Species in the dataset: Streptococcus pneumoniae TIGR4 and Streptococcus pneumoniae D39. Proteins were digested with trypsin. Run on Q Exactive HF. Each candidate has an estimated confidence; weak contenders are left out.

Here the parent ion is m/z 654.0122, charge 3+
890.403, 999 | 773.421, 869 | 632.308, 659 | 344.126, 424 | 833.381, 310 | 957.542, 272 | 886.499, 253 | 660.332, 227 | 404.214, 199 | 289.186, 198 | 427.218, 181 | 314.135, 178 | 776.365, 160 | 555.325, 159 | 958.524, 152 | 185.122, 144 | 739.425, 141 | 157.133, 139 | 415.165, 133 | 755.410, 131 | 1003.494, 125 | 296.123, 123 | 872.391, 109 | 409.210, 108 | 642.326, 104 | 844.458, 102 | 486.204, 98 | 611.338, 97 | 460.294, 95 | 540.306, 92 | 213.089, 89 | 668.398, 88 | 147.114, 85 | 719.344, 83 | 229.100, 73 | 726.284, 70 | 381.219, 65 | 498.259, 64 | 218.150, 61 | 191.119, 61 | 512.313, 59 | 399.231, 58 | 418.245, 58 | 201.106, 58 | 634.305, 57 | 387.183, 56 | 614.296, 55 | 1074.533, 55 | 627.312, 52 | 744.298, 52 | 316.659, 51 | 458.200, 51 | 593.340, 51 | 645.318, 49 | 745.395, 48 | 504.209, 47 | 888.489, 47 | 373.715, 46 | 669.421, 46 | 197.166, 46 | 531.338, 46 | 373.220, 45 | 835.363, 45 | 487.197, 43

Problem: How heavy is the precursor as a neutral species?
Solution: 1959.015 Da, from (m/z − 1.00728) × 3.

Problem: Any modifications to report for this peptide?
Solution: No reportable modification.

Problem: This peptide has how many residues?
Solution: 20 residues long.

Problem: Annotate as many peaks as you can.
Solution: 147.114 [y1 +K], 218.150 [y2 +A], 289.186 [y3 +A], 404.214 [y4 +D], 632.308 [y6 +PM], 316.659 [y6++], 719.344 [y7 +S], 776.365 [y8 +G], 833.381 [y9 +G], 890.403 [y10 +G], 1003.494 [y11 +L], 1074.533 [y12 +A], 660.332 [b6], 773.421 [b7 +I], 886.499 [b8 +I], 957.542 [b9 +A], 387.183 [y4-NH3], 614.296 [y6-H2O], 872.391 [y10-H2O], 201.106 [b2-H2O], 642.326 [b6-H2O], 755.410 [b7-H2O], 555.325 [b11-H2O++], 191.119 [a2], 213.089 [internal PD], 229.100 [internal PM], 296.123 [internal PDT-H2O], 314.135 [internal PDT], 344.126 [internal PMD], 415.165 [internal PMDA], 427.218 [internal PDTI], 486.204 [internal PMDAA], 540.306 [internal PDTII], 611.338 [internal PDTIIA]

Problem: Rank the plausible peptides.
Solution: AFKPDTIIALGGGSPMDAAK (secure)

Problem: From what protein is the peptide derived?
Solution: Aldehyde-alcohol dehydrogenase (adhE, A0A0H2ZM56, Streptococcus pneumoniae), residues 549 to 568.

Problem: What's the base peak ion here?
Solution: m/z 890.403: y10, the last 10 residues (GGGSPMDAAK), charge 1+.